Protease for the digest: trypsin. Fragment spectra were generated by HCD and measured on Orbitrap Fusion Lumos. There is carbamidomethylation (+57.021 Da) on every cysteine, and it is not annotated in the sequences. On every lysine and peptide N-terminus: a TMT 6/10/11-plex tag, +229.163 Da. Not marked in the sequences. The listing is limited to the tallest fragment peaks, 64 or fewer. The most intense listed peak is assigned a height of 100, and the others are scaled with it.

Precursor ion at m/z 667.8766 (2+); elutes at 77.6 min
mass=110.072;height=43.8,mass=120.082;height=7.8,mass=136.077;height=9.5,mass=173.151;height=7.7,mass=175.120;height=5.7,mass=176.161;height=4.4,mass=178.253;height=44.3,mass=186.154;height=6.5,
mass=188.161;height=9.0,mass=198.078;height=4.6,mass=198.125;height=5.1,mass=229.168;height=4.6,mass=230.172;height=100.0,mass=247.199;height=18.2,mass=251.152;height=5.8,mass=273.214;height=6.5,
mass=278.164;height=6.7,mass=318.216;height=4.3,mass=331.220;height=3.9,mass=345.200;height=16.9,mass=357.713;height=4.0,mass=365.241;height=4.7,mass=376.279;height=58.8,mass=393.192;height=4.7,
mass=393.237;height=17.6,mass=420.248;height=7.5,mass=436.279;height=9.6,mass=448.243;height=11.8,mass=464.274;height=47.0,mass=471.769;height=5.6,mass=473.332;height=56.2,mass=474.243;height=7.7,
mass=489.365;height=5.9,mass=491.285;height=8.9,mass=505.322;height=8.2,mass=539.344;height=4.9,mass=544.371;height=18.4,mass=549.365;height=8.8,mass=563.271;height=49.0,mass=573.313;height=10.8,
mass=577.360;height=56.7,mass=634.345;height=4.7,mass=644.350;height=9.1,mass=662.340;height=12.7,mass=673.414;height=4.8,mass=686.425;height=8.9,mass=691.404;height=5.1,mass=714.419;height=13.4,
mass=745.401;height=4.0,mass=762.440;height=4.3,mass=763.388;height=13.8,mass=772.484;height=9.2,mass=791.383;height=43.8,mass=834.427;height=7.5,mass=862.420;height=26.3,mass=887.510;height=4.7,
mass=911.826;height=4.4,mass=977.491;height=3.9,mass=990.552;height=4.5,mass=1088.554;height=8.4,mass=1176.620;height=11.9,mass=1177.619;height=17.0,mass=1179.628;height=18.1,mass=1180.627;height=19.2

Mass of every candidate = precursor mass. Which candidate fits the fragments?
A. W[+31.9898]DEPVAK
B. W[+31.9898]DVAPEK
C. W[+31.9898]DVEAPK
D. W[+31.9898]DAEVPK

C

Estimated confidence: 90%
Peaks accounted for:
intact tag 230.172
y1 376.279
y2 473.332
b2 563.271
b4 791.383
b5 862.420
y3 544.371
a4 763.388
b3 662.340
b1 448.243
y5 772.484
a1 420.248
a5 834.427
y4 673.414
a3 634.345
y6 887.510